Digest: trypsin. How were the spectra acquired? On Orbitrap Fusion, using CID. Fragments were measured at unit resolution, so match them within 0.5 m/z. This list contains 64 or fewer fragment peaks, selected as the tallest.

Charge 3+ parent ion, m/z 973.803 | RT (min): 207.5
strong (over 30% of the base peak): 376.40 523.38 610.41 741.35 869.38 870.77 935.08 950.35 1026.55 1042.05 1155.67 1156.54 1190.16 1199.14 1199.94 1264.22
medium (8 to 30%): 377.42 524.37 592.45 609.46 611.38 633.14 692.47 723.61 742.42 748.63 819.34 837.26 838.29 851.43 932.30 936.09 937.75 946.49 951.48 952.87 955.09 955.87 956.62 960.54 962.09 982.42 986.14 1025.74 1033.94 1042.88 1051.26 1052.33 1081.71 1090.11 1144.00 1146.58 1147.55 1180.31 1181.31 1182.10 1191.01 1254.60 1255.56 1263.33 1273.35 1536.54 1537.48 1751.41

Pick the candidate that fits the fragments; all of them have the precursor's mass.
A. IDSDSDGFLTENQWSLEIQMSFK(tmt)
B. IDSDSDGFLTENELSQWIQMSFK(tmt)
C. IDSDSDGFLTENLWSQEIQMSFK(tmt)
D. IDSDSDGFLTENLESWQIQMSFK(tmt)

B. Matched b and y ion counts: 15 for A, 19 for B, 15 for C and 17 for D.

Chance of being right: 0.99
Peaks accounted for: 376.40 y_1, 523.38 y_2, 610.41 y_3, 741.35 y_4, 869.38 y_5, 982.42 y_6, 692.47 y_9^2, 870.77 y_12^2, 935.08 y_13^2, 1042.05 y_15^2, 1144.00 y_17^2, 633.14 b_6, 837.26 b_8, 950.35 b_9, 1051.26 b_10, 1180.31 b_11, 1536.54 b_14, 1025.74 b_18^2, 1090.11 b_19^2, 1155.67 b_20^2, 1199.14 b_21^2, 851.43 y_5-18, 819.34 b_8-18, 932.30 b_9-18, 960.54 b_17-18^2, 1146.58 b_20-18^2, 1190.16 b_21-18^2, 377.42 y_1 M+1, 524.37 y_2 M+1, 611.38 y_3 M+1, 742.42 y_4 M+1, 838.29 b_8 M+1, 951.48 b_9 M+1, 1052.33 b_10 M+1, 1181.31 b_11 M+1, 1537.48 b_14 M+1